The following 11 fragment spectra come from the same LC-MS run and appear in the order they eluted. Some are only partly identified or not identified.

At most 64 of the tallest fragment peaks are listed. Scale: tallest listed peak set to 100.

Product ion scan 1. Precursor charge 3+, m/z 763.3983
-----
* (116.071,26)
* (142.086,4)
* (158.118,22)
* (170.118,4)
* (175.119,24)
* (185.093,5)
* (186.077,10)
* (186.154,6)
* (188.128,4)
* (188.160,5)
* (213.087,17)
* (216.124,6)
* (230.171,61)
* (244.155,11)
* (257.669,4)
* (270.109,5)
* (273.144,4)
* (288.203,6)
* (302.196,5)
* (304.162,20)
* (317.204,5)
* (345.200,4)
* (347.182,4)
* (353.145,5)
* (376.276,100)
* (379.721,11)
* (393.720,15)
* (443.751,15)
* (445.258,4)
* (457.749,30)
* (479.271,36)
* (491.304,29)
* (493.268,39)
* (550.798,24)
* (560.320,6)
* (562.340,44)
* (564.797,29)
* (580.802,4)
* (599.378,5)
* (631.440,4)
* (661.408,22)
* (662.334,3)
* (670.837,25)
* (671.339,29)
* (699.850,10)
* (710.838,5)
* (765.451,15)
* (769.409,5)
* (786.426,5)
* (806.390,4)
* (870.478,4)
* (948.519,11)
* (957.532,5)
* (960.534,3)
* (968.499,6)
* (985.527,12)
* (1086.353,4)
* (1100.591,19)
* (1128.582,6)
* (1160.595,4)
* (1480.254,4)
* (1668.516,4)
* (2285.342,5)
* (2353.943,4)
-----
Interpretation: [+229.1629]-QRE[+14.0157]EQAE[+14.0157]PDGTEVADK[+229.1629]
P(correct): 45%
Alternatives: [+229.1629]-QREE[+14.0157]QAE[+14.0157]PDGTEVADK[+229.1629] - 45%
Too few site-determining ions to place the modification firmly.
Annotation for the leading candidate:
185.093,internal PD-CO
213.087,internal PD
230.171,tag ion
257.669,b2++
270.109,internal PDG
376.276,y1+
393.720,b4++
457.749,b5++
491.304,y2+
493.268,b6++
562.340,y3+
564.797,b7++
580.802,y9++
661.408,y4+
670.837,b9++
671.339,b9++ isotope
769.409,b4-NH3+
786.426,b4+
948.519,y7+
957.532,a6+
968.499,b6-NH3+
985.527,b6+
1100.591,a7+
1128.582,b7+
1160.595,y9+

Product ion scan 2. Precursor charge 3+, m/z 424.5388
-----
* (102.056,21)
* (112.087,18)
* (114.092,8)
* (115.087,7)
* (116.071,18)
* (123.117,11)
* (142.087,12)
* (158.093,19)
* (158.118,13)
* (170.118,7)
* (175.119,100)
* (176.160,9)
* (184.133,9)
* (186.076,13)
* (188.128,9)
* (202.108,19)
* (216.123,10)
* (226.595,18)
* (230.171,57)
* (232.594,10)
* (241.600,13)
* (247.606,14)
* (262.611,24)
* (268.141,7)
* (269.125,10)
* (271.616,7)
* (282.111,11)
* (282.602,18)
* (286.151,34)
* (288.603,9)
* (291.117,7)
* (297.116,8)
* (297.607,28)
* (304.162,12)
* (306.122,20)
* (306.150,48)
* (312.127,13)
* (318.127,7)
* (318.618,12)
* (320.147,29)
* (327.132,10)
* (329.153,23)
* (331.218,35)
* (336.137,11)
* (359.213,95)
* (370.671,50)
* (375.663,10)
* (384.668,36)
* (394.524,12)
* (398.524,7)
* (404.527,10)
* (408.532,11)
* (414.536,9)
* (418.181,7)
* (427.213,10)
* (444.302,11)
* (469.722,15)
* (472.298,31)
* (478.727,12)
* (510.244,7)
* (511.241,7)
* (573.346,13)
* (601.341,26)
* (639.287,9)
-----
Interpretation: [+229.1629]-ELEEISER with a calcium ion in place of two protons (+37.947 Da) (unlocalised)
P(correct): 45%
Alternatives: [+229.1629]-ELEELSER and a calcium ion in place of two protons (+37.947 Da), position not fixed by the fragments - 45%
These differ only by I and L, which have the same mass.
Annotation for the leading candidate:
102.056,imm E
112.087,imm R-NH3
158.093,y1-NH3+
175.119,y1+
230.171,tag ion
286.151,y2-H2O+
304.162,y2+
327.132,y5-H2O++
331.218,a1+
336.137,y5++
359.213,b1+
444.302,a2+
472.298,b2+
573.346,a3+
601.341,b3+

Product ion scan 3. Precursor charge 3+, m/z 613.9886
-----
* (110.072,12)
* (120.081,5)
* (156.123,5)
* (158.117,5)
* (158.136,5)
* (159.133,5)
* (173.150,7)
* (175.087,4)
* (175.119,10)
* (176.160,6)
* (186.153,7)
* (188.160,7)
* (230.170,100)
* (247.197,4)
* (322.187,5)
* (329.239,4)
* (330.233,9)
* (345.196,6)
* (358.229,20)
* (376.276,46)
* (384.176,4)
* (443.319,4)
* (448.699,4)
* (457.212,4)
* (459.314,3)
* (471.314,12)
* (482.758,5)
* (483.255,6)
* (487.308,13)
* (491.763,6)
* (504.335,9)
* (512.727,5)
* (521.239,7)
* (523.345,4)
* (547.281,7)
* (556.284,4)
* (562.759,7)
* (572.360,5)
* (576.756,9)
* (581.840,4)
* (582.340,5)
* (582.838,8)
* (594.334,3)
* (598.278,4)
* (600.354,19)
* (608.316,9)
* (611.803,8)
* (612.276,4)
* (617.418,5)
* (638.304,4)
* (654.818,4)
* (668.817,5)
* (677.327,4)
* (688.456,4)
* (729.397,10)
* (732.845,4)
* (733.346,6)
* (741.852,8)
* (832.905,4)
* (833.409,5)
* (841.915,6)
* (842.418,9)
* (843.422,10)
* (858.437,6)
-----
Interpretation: no reliable match

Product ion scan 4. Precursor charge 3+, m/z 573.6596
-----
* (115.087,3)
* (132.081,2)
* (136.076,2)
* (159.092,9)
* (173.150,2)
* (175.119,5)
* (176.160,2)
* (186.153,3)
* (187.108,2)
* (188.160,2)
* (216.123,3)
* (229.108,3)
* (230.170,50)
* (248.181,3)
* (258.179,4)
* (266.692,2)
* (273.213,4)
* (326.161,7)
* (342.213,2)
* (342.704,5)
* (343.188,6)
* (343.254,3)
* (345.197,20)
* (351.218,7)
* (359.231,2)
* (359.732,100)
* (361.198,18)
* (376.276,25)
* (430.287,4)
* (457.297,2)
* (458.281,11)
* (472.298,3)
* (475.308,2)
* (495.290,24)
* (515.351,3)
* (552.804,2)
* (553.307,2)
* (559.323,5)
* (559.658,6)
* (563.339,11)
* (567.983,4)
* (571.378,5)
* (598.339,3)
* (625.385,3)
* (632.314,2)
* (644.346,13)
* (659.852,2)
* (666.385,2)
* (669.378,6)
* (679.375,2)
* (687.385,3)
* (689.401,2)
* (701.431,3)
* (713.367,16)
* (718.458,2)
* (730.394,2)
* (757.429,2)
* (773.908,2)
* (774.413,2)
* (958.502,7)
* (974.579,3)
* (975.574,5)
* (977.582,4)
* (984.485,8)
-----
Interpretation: [+229.1629]-DLRDVGDWRK[+229.1629] via the M+1 peak
P(correct): 90%
Annotation:
159.092,imm W
230.170,tag ion
258.179,y2-NH3++
266.692,y2++
343.188,internal WR
345.197,b1+
351.218,y3-NH3++
359.732,y3++
376.276,y1+
430.287,a2+
458.281,b2+
495.290,y6++
515.351,y2-NH3+
552.804,y7++
553.307,y7++ isotope
701.431,y3-NH3+
718.458,y3+

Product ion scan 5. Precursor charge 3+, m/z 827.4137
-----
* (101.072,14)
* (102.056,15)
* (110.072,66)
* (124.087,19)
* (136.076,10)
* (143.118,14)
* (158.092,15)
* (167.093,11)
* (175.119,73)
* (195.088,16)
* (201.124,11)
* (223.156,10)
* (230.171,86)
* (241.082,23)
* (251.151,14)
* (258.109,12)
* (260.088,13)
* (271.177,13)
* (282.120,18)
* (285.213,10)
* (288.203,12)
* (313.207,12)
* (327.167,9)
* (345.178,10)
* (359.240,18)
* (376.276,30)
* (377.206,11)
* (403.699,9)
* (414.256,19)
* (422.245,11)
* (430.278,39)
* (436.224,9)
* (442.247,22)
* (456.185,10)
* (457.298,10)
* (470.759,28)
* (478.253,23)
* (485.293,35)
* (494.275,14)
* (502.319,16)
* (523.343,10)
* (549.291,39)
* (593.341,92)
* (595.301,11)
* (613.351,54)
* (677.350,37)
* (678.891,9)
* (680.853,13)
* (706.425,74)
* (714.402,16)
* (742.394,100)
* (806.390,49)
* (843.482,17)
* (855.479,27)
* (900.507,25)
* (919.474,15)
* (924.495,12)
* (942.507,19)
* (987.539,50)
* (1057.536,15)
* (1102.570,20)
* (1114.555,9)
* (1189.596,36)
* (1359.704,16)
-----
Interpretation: [+229.1629]-M[+15.9949]TAQELSN[+0.9840]GISDSGHLYAALR
P(correct): 90%
Annotation:
101.072,imm Q
102.056,imm E
110.072,imm H
136.076,imm Y
158.092,y1-NH3+
167.093,internal GH-CO
175.119,y1+
195.088,internal GH
201.124,internal LS
223.156,internal HL-CO
230.171,tag ion
251.151,internal HL
258.109,internal QE
260.088,internal SN[+0.9840]G
271.177,y2-NH3+
282.120,internal SGH
288.203,y2+
359.240,y3+
377.206,b1+
414.256,b2-CH4SO+
422.245,y7++
430.278,y4+
442.247,y8-NH3++
478.253,b2+
485.293,b3-CH4SO+
494.275,y9++
549.291,b3+
593.341,y5+
595.301,y11++
613.351,b4-CH4SO+
677.350,b4+
706.425,y6+
742.394,b5-CH4SO+
806.390,b5+
843.482,y7+
855.479,b6-CH4SO+
900.507,y8+
919.474,b6+
942.507,b7-CH4SO+
987.539,y9+
1057.536,b8-CH4SO+
1102.570,y10+
1114.555,b9-CH4SO+
1189.596,y11+
1359.704,y13+

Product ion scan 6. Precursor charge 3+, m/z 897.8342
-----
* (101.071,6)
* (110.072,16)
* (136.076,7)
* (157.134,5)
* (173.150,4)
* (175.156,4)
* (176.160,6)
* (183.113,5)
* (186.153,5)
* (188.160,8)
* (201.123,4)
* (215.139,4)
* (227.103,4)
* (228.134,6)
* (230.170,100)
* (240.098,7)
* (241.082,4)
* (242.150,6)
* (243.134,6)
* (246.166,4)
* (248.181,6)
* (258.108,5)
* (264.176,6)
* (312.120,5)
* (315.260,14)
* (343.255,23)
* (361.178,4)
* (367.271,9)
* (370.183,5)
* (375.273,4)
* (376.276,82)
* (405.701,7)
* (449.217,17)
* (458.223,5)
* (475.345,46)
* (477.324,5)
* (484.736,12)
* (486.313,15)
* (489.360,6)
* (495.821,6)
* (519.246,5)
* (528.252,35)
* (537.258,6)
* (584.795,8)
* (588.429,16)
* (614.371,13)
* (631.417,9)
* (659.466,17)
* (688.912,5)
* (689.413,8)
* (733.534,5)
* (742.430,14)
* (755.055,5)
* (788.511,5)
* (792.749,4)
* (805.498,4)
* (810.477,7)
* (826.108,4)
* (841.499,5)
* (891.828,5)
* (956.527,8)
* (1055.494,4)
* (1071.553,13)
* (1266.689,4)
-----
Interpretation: [+229.1629]-LE[+14.0157]QQTDDLEGSLEQEK[+229.1629]K[+229.1629]
P(correct): 90%
Annotation:
101.071,imm Q
230.170,tag ion
315.260,a1+
343.255,b1+
367.271,y2++
376.276,y1+
458.223,internal SLEQ
486.313,b2+
495.821,y4++
614.371,b3+
688.912,y8++
689.413,y8++ isotope
733.534,y2+
742.430,b4+
891.828,prec-H2O+++

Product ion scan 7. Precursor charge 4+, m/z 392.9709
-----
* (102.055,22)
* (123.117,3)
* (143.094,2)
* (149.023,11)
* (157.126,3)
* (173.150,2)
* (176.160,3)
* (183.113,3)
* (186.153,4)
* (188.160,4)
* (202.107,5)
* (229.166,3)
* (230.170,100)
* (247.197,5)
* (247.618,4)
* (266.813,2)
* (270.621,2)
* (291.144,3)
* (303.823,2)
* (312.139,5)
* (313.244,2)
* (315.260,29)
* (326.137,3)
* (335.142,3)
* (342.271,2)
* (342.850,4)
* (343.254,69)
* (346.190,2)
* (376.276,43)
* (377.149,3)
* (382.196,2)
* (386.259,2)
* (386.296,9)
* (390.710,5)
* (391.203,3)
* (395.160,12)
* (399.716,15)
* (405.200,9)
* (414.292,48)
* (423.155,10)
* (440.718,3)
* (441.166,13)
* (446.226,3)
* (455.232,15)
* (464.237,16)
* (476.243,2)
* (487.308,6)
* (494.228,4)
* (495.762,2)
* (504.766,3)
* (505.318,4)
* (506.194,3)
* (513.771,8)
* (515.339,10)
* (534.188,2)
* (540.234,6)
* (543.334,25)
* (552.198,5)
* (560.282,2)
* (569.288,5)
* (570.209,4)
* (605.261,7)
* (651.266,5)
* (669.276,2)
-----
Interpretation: [+229.1629]-LAEVEAALEK[+229.1629] + a calcium ion in place of two protons (+37.947 Da) (site open)
P(correct): 90%
Annotation:
102.055,imm E
230.170,tag ion
315.260,a1+
343.254,b1+
376.276,y1+
386.296,a2+
414.292,b2+
423.155,internal E[+37.9469]AAL
455.232,y6-H2O++
464.237,y6++
487.308,y2-H2O+
504.766,y7-H2O++
505.318,y2+
513.771,y7++
515.339,a3+
543.334,b3+
569.288,y8-H2O++

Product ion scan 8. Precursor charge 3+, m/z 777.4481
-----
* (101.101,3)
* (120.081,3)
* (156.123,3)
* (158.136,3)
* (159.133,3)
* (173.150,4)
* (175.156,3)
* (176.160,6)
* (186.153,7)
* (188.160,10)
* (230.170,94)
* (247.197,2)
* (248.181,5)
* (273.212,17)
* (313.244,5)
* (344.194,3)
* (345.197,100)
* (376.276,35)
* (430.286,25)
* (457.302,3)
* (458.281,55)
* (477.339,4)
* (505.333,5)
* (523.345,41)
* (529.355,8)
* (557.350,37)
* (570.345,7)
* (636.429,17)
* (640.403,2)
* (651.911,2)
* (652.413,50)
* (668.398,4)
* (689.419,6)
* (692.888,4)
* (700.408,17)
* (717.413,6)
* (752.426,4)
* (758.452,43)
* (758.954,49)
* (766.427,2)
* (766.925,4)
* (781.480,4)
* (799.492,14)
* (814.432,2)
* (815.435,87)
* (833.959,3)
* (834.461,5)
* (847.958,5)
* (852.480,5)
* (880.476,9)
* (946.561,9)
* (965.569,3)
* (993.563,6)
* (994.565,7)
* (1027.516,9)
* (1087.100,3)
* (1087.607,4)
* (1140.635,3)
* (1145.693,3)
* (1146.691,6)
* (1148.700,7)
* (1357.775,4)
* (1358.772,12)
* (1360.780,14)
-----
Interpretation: [+229.1629]-DIVE[+14.0157]DPDK[+229.1629]FYIFK[+229.1629]
P(correct): 90%
Annotation:
120.081,imm F
230.170,tag ion
345.197,b1+
376.276,y1+
430.286,a2+
458.281,b2+
505.333,y2-H2O+
523.345,y2+
529.355,a3+
557.350,b3+
570.345,internal PDK[+229.1629]
636.429,y3+
652.413,y6++
668.398,internal K[+229.1629]FY
692.888,b8++
700.408,b4+
717.413,internal PDK[+229.1629]F
758.452,y8++
758.954,y8++ isotope
766.427,b9++
766.925,b9++ isotope
781.480,y4-H2O+
799.492,y4+
815.435,b5+
847.958,b10++
880.476,internal PDK[+229.1629]FY
946.561,y5+
993.563,y12++
1027.516,b7+

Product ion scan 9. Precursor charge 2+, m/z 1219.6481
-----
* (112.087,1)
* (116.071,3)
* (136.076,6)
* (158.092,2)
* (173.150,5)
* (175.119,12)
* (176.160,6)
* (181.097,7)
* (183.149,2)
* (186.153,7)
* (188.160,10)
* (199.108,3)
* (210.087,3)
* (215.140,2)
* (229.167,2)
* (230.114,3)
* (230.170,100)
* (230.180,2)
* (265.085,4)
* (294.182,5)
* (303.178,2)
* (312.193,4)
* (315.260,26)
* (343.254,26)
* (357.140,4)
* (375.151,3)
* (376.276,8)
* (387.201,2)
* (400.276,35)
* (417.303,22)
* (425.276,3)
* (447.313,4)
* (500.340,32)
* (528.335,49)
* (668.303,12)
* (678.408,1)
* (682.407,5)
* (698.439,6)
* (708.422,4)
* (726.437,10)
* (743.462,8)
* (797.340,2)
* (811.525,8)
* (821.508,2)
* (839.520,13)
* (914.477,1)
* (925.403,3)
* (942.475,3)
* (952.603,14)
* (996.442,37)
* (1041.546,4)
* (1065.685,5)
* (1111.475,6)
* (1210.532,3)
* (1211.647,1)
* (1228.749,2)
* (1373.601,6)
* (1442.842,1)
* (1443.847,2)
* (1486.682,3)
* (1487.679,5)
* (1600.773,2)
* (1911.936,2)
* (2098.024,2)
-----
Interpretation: [+229.1629]-IGQPTLLLYVDAGAETM[+31.9898]TQR
P(correct): 85%
Annotation:
112.087,imm R-NH3
136.076,imm Y
158.092,y1-NH3+
175.119,y1+
181.097,internal PT-H2O
199.108,internal PT
215.140,internal TL
230.114,internal TQ
230.170,tag ion
265.085,internal TM[+31.9898]
294.182,internal PTL-H2O
303.178,y2+
312.193,internal PTL
315.260,a1+
343.254,b1+
387.201,y3-NH3+
400.276,b2+
425.276,internal PTLL
500.340,a3+
528.335,b3+
668.303,y5+
698.439,a5+
708.422,b5-H2O+
726.437,b5+
797.340,y6+
811.525,a6+
821.508,b6-H2O+
839.520,b6+
925.403,y8+
952.603,b7+
996.442,y9+
1065.685,b8+
1111.475,y10+
1210.532,y11+
1228.749,b9+
1373.601,y12+
1442.842,b11+
1443.847,b11+ isotope
1486.682,y13+
1487.679,y13+ isotope

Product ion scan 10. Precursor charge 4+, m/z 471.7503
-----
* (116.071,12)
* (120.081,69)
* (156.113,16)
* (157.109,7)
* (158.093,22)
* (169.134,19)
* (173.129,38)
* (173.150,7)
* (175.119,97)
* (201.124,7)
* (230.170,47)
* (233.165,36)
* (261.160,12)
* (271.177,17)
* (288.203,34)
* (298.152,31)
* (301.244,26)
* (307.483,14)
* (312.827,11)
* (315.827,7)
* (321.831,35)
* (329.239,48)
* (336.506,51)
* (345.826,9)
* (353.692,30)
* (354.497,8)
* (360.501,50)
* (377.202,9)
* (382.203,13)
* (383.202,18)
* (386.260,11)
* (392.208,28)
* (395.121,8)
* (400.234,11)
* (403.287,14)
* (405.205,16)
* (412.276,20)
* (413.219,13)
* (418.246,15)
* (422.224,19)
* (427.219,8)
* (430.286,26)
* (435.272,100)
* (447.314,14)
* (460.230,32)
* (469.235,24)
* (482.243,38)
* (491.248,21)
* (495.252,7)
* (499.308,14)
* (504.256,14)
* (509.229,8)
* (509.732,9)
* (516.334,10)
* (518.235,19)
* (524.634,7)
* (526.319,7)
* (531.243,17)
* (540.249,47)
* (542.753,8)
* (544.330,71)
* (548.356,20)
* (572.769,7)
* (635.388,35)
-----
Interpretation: [+229.1629]-VTNPVGEDVASIFLR, carrying a calcium ion in place of two protons (+37.947 Da) at an undetermined site
P(correct): 90%
Annotation:
120.081,imm F
157.109,y1-H2O+
158.093,y1-NH3+
173.129,internal SI-CO
175.119,y1+
201.124,internal SI
230.170,tag ion
233.165,internal IF-CO
261.160,internal IF
271.177,y2-NH3+
288.203,y2+
301.244,a1+
329.239,b1+
412.276,b2-H2O+
418.246,y3-NH3+
430.286,b2+
435.272,y3+
516.334,a3+
526.319,b3-H2O+
544.330,b3+
548.356,y4+
572.769,y10++
635.388,y5+

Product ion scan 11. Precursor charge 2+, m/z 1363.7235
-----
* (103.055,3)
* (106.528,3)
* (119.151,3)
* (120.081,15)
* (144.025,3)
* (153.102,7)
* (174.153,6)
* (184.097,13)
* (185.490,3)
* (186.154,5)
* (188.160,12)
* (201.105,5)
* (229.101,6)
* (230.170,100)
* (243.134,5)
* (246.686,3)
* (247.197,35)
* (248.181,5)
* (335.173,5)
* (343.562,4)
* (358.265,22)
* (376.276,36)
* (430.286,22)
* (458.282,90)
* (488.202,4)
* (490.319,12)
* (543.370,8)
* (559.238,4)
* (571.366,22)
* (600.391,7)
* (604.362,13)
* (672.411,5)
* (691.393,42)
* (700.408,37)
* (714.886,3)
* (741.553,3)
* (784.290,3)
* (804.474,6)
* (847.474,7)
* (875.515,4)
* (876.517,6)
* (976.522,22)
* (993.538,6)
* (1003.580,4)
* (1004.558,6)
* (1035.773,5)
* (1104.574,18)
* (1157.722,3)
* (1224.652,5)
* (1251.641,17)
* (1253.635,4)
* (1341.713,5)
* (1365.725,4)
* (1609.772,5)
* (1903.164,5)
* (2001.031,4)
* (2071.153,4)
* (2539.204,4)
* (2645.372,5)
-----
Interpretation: [+229.1629]-K[+100.0160]IEFEQFLPMMQAISNNK[+229.1629]
P(correct): 90%
Annotation:
120.081,imm F
201.105,internal PM-CO
229.101,internal PM
230.170,tag ion
243.134,internal IE
358.265,y1-H2O+
376.276,y1+
430.286,a1+
458.282,b1+
488.202,internal PMMQ
490.319,y2+
543.370,a2+
559.238,internal PMMQA
571.366,b2+
604.362,y3+
672.411,a3+
691.393,y4+
700.408,b3+
804.474,y5+
847.474,b4+
875.515,y6+
976.522,b5+
1003.580,y7+
1104.574,b6+
1251.641,b7+

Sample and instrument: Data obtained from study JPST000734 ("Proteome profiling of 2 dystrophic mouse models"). This one is from Mus musculus. Sample conditions: strain: C57BL/6 background; material: tibialis anterior muscle; health: mixed: healthy and Duchenne muscular dystrophy models; time: 80 weeks of age; multiplexed genotypes: wild type, mdx, mdx52 (3 mice each); fraction: IEF fraction 37. The protein sample was treated with trypsin for digestion. For these measurements the instrument was Q Exactive and fragmentation was done by HCD.